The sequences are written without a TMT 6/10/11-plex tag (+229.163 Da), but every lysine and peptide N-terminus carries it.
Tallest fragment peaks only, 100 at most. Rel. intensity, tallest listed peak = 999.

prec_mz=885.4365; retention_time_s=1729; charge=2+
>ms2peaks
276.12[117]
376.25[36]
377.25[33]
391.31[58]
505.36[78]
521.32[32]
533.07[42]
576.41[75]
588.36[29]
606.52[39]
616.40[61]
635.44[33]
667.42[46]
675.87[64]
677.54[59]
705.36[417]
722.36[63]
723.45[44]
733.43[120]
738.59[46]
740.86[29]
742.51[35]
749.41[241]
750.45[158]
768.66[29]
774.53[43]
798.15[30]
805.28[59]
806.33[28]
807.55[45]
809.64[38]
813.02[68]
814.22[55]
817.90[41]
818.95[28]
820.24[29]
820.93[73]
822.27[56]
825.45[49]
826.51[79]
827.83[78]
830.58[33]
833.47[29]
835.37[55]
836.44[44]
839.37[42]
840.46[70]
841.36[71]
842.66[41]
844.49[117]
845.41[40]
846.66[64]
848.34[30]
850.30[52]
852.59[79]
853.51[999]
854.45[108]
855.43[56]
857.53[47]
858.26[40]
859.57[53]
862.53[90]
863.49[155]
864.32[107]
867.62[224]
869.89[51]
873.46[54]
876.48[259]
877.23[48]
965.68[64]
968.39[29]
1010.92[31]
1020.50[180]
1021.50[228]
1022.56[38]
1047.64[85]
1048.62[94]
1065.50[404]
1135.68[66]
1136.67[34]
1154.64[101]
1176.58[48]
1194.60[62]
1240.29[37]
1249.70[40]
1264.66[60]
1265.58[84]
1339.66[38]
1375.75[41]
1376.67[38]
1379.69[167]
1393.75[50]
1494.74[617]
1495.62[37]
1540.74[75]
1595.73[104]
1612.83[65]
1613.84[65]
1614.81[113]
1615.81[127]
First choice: FQAEPYGLEDDTR
Estimated probability: 99%
Modified residues: only the fixed ones
Precursor mass error: +6.4 ppm
Protein: Splicing regulator ARVCF (ARVCF, O00192)
Organism: Homo sapiens
Fragment matches:
| m/z | ion |
|---|---|
| 276.12 | y2 |
| 377.25 | b1 |
| 391.31 | y3 |
| 505.36 | b2 |
| 576.41 | b3 |
| 705.36 | b4 |
| 774.53 | a5 |
| 805.28 | y7 |
| 806.33 | y7 iso1 |
| 876.48 | p-H2O^2+ |
| 968.39 | y8 |
| 1022.56 | b7 |
| 1065.50 | y9 |
| 1135.68 | b8 |
| 1136.67 | b8 iso1 |
| 1176.58 | y10-H2O |
| 1194.60 | y10 |
| 1264.66 | b9 |
| 1265.58 | y11 |
| 1379.69 | b10 |
| 1393.75 | y12 |
| 1494.74 | b11 |
| 1495.62 | b11 iso1 |
| 1595.73 | b12 |

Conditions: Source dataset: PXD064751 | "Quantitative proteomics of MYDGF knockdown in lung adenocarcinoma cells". Species: Homo sapiens. For digestion, trypsin was used. Peptides were fragmented with CID and the spectra were recorded on Orbitrap Fusion Lumos. Fragment m/z values are accurate only to about 0.5.